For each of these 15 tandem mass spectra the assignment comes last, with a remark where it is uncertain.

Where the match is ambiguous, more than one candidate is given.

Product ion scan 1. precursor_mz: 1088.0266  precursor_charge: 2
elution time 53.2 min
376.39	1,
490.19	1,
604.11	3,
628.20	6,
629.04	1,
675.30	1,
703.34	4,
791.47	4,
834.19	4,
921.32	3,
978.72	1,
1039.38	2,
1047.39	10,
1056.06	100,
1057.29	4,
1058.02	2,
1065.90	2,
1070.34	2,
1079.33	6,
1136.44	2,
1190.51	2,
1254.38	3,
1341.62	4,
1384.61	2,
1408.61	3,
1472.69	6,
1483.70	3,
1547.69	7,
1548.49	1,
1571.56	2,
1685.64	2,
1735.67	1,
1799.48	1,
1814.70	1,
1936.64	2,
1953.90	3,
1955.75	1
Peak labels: y6+ = 628.20, y7+ +Y = 791.47, y12+ = 1254.38, y13+ +S = 1341.62, y14+ +M = 1472.69, b2+ +(+304.21)-AN = 490.19, b3+ +N = 604.11, b4+ +V = 703.34, b5+ +M = 834.19, b9+ = 1136.44, b11+ +TM(+15.99) = 1384.61, b12+ +Y = 1547.69, b15+ +PGI = 1814.70, y6+ M+1 = 629.04, b12+ M+1 = 1548.49
Putative IDs: {"(+304.21)-ANNVMSGGTTM(+15.99)YPGIADR": "99%"}
Intensity explained: 24%
Backbone bonds with an ion: 9 of 17

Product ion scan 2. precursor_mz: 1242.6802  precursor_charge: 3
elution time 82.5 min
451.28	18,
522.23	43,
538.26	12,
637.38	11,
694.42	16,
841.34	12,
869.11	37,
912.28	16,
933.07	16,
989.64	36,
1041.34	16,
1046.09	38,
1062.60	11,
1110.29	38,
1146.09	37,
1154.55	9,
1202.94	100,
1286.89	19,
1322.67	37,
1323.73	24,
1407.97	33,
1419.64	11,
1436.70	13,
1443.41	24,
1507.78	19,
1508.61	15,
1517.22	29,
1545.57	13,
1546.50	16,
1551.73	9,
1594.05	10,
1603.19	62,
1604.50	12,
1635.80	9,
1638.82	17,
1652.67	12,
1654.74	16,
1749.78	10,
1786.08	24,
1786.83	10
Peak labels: y1+ +K(+304.21) = 451.28, y2+ +A = 522.23, y3+ +N(+0.98) = 637.38, y4+ +G = 694.42, y5+ +F = 841.34, y6+ +A = 912.28, y7+ +E = 1041.34, y8+ +L = 1154.55, y10+ +PA = 1322.67, y11+ +N = 1436.70, y12+ +A = 1507.78, y13+ +Q = 1635.80, y24++ = 1546.50, b11++ = 869.11, b12++ +Q = 933.07, b13++ +I = 989.64, b14++ +I = 1046.09, b15++ +Q = 1110.29, b16++ +A = 1146.09, b17++ +N = 1202.94, b19++ +PA = 1286.89, b21++ +LE = 1407.97, b22++ +A = 1443.41, b23++ +F = 1517.22, b24++ +G = 1545.57, b25++ +N(+0.98) = 1603.19, b26++ +A = 1638.82, y11-NH3+ = 1419.64, y10+ M+1 = 1323.73, y12+ M+1 = 1508.61
Putative IDs: {"(+304.21)-DQSPGK(+304.21)GTLEDQIIQANPALEAFGN(+0.98)AK(+304.21)": "99%"}
Intensity explained: 86%
Backbone bonds with an ion: 16 of 26

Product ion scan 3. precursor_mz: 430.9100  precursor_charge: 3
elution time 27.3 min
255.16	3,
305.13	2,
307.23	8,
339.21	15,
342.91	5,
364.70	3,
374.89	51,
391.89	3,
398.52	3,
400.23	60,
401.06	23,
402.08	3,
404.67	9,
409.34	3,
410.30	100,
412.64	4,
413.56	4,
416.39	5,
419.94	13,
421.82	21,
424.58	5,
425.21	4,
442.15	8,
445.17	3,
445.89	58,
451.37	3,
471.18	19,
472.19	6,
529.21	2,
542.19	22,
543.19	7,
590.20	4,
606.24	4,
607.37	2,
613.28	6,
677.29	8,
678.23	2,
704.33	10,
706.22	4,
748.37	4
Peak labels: y3+ +PQR = 400.23, y4+ +A = 471.18, y5+ +A = 542.19, y6+ +A = 613.28, y6++ = 307.23, b3+ +(+304.21)-TEA = 606.24, b4+ +A = 677.29, b4++ = 339.21, b5+ +A = 748.37, b5++ = 374.89, b6++ +A = 410.30, b7++ +A = 445.89, y3+ M+1 = 401.06, y4+ M+1 = 472.19, y5+ M+1 = 543.19, b4+ M+1 = 678.23
Putative IDs: {"(+304.21)-TEAAAAAPQR as its M+1 isotope": "99%"}
Intensity explained: 75%
Backbone bonds with an ion: 5 of 9

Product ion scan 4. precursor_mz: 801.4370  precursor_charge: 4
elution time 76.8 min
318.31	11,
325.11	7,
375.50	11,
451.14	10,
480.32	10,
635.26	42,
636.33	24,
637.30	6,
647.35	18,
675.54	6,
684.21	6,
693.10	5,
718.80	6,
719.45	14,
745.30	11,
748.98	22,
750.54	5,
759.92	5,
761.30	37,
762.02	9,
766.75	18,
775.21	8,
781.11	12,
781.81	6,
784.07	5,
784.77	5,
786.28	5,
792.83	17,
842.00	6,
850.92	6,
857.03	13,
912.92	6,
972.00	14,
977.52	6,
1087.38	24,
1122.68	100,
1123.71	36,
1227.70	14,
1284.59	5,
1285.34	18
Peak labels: y1+ +K(+304.21) = 451.14, y3+ +PS = 635.26, y3++ = 318.31, y4++ +N = 375.50, y6++ +PL = 480.32, y13++ = 842.00, b10++ = 761.30, b14++ = 972.00, b16++ +TE = 1087.38, b17++ +A = 1122.68, b19++ +PL = 1227.70, b20++ +N = 1284.59
Putative IDs: {"(+304.21)-DQLQ(+0.98)TFSEEHPVLLTEAPLNPSK(+304.21)": "40%", "(+304.21)-DQ(+0.98)LQTFSEEHPVLLTEAPLNPSK(+304.21)": "35%"}

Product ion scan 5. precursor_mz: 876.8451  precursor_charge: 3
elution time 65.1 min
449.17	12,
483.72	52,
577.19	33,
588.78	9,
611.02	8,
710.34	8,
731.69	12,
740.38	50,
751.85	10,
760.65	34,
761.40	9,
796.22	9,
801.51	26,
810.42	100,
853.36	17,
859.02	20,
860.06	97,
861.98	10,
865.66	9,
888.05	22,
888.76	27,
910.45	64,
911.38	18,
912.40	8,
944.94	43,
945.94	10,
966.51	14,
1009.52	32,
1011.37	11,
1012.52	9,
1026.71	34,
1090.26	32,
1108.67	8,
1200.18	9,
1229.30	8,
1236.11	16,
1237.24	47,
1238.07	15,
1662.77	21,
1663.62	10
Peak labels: y4+ = 853.36, y10++ = 760.65, y11++ +A = 796.22, b6++ = 611.02, b8++ +LQ = 731.69, b11++ +TPD = 888.05, y10-H2O++ = 751.85
Putative IDs: {"(+304.21)-LK(+304.21)GEALLQTPDC(+57.02)EIK(+304.21) as its M+1 isotope": "30%"}

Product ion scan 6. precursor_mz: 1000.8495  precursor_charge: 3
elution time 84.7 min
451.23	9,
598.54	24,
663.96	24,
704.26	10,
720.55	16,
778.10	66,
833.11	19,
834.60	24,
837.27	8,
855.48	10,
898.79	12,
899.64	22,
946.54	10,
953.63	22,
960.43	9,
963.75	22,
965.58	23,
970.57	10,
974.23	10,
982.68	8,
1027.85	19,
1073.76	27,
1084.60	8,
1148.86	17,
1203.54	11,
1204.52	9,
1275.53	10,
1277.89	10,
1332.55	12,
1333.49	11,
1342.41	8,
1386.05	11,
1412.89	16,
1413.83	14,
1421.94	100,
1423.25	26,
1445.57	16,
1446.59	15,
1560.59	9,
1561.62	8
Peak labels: y6+ = 704.26, y8+ +LE = 946.54, y10+ +EQ = 1203.54, y11+ +E = 1332.55, y12+ +L = 1445.57, y13+ +D = 1560.59, y14++ +L = 837.27, b5++ = 598.54, b6++ +M = 663.96, b7++ +L = 720.55, b8++ +D = 778.10, b9++ +L = 834.60, b11++ +EE = 963.75, b12++ +Q = 1027.85, b14++ +LE = 1148.86, b16++ +EE = 1277.89, b17++ +E = 1342.41, y10+ M+1 = 1204.52, y11+ M+1 = 1333.49, y12+ M+1 = 1446.59, y13+ M+1 = 1561.62
Putative IDs: {"(+304.21)-K(+304.21)MAQQMLDLEEQLEEEEAAR as its M+1 isotope": "98%"}
Intensity explained: 49%
Backbone bonds with an ion: 11 of 19

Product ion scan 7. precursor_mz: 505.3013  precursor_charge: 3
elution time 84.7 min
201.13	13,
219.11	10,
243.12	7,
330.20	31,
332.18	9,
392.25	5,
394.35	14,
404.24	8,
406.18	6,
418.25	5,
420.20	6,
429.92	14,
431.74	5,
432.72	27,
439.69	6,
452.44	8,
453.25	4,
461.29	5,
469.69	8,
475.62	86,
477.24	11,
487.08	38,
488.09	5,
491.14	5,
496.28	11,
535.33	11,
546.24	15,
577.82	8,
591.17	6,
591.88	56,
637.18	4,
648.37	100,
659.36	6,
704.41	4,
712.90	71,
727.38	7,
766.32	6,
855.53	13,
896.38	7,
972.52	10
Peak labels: y2+ +EA = 219.11, y3+ +L = 332.18, y7+ = 727.38, y8+ +Q = 855.53, b2+ +(+304.21)-QL = 546.24, b3+ +L = 659.36, b3++ = 330.20, b4++ +Q = 394.35, b5++ +A = 429.92, b6+ +N = 972.52, b6++ = 487.08, b7++ +P = 535.33, b8++ +I = 591.88, b9++ +L = 648.37, b10++ +E = 712.90, y2-H2O+ = 201.13
Putative IDs: {"(+304.21)-QLLQANPILEA": "45%", "(+304.21)-QIIQANPLLEA": "45%"}

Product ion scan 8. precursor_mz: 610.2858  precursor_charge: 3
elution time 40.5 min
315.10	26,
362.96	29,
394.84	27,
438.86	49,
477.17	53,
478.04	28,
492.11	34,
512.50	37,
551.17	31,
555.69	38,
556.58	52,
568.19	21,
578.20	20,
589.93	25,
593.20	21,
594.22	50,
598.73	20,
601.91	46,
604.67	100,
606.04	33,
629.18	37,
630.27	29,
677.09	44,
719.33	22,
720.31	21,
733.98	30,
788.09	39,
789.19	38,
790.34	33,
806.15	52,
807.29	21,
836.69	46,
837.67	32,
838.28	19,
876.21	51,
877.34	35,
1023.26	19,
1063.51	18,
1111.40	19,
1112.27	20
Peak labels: y3+ +TSR = 362.96, y4+ +E = 492.11, y5+ +H = 629.18, y5++ = 315.10, y7+ +SC(+57.02) = 876.21, y7++ = 438.86, y8+ +F = 1023.26, y8++ = 512.50, y9++ +S = 555.69, y11++ +EI = 677.09, b3+ +(+304.21)-GDE = 606.04, b4+ +I = 719.33, b5+ +S = 806.15, a3+ = 578.20, b2+ or b6++ = 477.17, b10++ or y12++ = 733.98, b5+ M+1 = 807.29, y7+ M+1 = 877.34
Putative IDs: {"(+304.21)-GDEISFSC(+57.02)HETSR": "99%"}
Intensity explained: 46%
Backbone bonds with an ion: 8 of 12

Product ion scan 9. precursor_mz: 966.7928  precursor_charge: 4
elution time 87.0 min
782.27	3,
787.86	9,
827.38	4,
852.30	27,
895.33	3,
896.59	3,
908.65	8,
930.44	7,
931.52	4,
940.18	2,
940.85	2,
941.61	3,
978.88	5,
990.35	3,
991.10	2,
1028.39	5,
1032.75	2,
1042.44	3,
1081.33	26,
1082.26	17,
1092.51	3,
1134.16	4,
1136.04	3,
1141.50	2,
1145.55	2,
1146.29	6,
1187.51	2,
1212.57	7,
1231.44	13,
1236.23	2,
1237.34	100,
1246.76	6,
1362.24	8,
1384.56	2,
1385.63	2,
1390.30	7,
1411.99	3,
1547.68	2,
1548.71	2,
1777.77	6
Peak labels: y8+ = 930.44, y12+ = 1384.56, y18++ = 1032.75, y19++ +P = 1081.33, y20++ +E = 1145.55, y21+++ +K(+304.21) = 908.65, y23+++ +FV = 990.35, b4+ = 782.27, b5+ +L = 895.33, b6+ +F = 1042.44, b7+ +V = 1141.50, b8++ +K(+304.21) = 787.86, b9++ +E = 852.30, b16-H2O++ = 1231.44, y8+ M+1 = 931.52, y12+ M+1 = 1385.63
Putative IDs: {"(+304.21)-C(+57.02)STELFVK(+304.21)EPPVLITRPLEDQLVMVGQR as its M+1 isotope": "90%"}
Intensity explained: 36%
Backbone bonds with an ion: 9 of 27

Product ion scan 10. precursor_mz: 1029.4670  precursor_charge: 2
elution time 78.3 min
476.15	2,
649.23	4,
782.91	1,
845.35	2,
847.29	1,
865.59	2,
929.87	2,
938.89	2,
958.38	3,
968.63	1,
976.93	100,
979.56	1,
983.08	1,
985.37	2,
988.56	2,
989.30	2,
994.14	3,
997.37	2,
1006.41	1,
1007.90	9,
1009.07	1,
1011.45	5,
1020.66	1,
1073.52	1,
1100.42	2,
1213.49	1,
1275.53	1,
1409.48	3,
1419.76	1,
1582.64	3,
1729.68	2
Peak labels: y3+ +FM(+15.99)Y = 476.15, y8+ = 985.37, y12+ = 1409.48, b3+ +(+304.21)-NTE = 649.23, b6+ +PVL = 958.38, b7+ +D = 1073.52, b9+ +SD = 1275.53, b12+ +GSY = 1582.64, b13+ +F = 1729.68
Putative IDs: {"(+304.21)-NTEPVLDSDGSYFM(+15.99)Y": "90%"}
Intensity explained: 13%
Backbone bonds with an ion: 6 of 14

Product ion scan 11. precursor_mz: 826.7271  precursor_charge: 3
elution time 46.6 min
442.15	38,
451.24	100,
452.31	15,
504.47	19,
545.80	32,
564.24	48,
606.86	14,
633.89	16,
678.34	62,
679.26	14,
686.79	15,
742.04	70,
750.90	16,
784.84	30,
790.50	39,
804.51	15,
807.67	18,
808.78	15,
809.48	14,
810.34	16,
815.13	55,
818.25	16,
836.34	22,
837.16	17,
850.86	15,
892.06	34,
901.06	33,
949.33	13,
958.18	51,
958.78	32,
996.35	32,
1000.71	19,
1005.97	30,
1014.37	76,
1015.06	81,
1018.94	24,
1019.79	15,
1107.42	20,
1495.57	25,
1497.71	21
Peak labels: y1+ +K(+304.21) = 451.24, y2+ +L = 564.24, y3+ +N = 678.34, y5+ +GT = 836.34, y6+ +C(+57.02) = 996.35, y8++ +TD = 606.86, y9++ +C(+57.02) = 686.79, y11++ +YV = 818.25, y14++ +P(+15.99)EC(+57.02) = 1018.94, b1+ +(+304.21)-H = 442.15, b5++ = 504.47, b7++ +VC(+57.02) = 633.89, b9++ +TD = 742.04, b12++ +C(+57.02)GT = 901.06, b13++ +N = 958.18, b14++ +L = 1014.37, b13-NH3++ or b13-H2O++ = 949.33, y1+ M+1 = 452.31, y3+ M+1 = 679.26
Putative IDs: {"(+304.21)-HP(+15.99)EC(+57.02)YVC(+57.02)TDC(+57.02)GTNLK(+304.21)": "60%", "(+304.21)-H(+15.99)PEC(+57.02)YVC(+57.02)TDC(+57.02)GTNLK(+304.21)": "10%"}

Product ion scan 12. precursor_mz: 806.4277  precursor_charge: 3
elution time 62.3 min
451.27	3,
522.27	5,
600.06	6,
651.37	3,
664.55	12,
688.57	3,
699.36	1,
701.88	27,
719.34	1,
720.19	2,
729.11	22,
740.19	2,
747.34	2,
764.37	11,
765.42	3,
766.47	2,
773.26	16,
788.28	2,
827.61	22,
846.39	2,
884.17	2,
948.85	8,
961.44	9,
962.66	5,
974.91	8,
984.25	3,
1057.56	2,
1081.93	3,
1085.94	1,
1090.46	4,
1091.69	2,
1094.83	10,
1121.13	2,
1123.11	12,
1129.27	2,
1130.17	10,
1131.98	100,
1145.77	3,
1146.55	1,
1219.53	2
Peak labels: y1+ +K(+304.21) = 451.27, y2+ +A = 522.27, y3+ +E = 651.37, y4+ +I = 764.37, y7++ +RYD = 600.06, y8++ +E = 664.55, y9++ +E = 729.11, b3+ +(+304.21)-VDK(+100.02) = 747.34, b4+ +V = 846.39, b5+ +D = 961.44, b6+ +E = 1090.46, b7+ +E = 1219.53, b8++ +R = 688.57, b10++ +YD = 827.61, b11++ +I = 884.17, b12++ +E = 948.85, b13-H2O++ = 974.91, y4+ M+1 = 765.42
Putative IDs: {"(+304.21)-VDK(+100.02)VDEERYDIEAK(+304.21)": "90%"}
Intensity explained: 38%
Backbone bonds with an ion: 10 of 13

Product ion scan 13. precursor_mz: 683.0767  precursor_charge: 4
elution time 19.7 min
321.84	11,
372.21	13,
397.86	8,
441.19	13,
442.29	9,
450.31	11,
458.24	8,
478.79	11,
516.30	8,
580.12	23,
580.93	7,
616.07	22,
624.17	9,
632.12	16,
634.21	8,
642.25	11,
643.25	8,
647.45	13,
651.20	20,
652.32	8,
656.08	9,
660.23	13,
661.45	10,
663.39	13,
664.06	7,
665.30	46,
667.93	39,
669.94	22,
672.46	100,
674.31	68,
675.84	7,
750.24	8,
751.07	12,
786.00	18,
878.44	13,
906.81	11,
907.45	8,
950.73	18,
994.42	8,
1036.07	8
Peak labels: y4+ = 458.24, y6+ +SS = 632.12, y14++ = 750.24, y15++ +A = 786.00, y17++ +GQ = 878.44, y18++ +G = 906.81, y19++ +S = 950.73, y19+++ = 634.21, y20++ +S = 994.42, b3+ +(+304.21)-HAE = 642.25, b3++ = 321.84, b4++ +T = 372.21, b8++ = 516.30, b10++ +QA = 616.07, b11++ +A = 651.20, y4-NH3+ = 441.19, b9++ or y17-H2O+++ = 580.12, b3-H2O+ or b16+++ = 624.17
Putative IDs: {"(+304.21)-HAETSSGGQAASSHEQ(+0.98)ARSSPGER": "80%"}

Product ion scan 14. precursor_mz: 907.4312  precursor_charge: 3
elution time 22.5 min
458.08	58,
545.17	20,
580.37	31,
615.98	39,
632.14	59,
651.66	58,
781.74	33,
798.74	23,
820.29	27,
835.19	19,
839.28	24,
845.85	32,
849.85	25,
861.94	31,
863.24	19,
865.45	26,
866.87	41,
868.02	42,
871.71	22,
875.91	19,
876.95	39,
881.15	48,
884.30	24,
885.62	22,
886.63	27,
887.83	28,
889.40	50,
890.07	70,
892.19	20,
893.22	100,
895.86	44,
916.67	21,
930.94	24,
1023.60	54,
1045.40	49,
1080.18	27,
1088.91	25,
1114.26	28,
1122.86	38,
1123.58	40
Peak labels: y4+ = 458.08, y5+ +S = 545.17, y6+ +S = 632.14, y15++ = 781.74, y16++ +Q = 845.85, b9++ = 580.37, b10++ +A = 615.98, b11++ +A = 651.66, b15++ = 866.87, b18++ +Q(+0.98)AR = 1045.40, b19++ +S = 1088.91
Putative IDs: {"(+304.21)-HAETSSGGQAASSQEQ(+0.98)ARSSPGER": "15%", "(+304.21)-HAETSSGGQAASSQEQAR(+0.98)SSPGER": "15%", "(+304.21)-HAETSSGGQAASSQ(+0.98)EQARSSPGER": "5%"}

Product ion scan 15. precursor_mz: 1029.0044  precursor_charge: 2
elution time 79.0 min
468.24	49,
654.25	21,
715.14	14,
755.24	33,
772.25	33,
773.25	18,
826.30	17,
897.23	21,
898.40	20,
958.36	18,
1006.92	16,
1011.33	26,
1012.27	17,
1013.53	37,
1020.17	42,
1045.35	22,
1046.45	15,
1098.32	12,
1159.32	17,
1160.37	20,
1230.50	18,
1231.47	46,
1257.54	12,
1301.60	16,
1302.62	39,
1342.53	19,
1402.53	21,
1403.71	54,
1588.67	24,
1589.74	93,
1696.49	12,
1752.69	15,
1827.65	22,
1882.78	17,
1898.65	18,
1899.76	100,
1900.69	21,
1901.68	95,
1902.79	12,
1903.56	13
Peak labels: y6+ = 715.14, y7+ +G = 772.25, y8+ +W = 958.36, y9+ +S = 1045.35, y10+ +N = 1159.32, y11+ +A = 1230.50, y12+ +A = 1301.60, y13+ +T = 1402.53, y14+ +W = 1588.67, b1+ +(+304.21)-Y = 468.24, b2+ +W = 654.25, b3+ +T = 755.24, b4+ +A = 826.30, b5+ +A = 897.23, b6+ +N = 1011.33, b7+ +S = 1098.32, b13+ = 1752.69, y7+ M+1 = 773.25, b6+ M+1 = 1012.27, y9+ M+1 = 1046.45
Putative IDs: {"(+304.21)-YWTAANSWGPAWGER as its M+1 isotope": "90%", "(+304.21)-YWTAAN(+0.98)SWGPAWGER": "10%"}
Intensity explained: 38%
Backbone bonds with an ion: 10 of 14

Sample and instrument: Sample origin: Homo sapiens. Digest: trypsin. Instrument used: Orbitrap Fusion Lumos. Fragmentation used: CID. The fragment scans are low resolution (about ±0.5 m/z).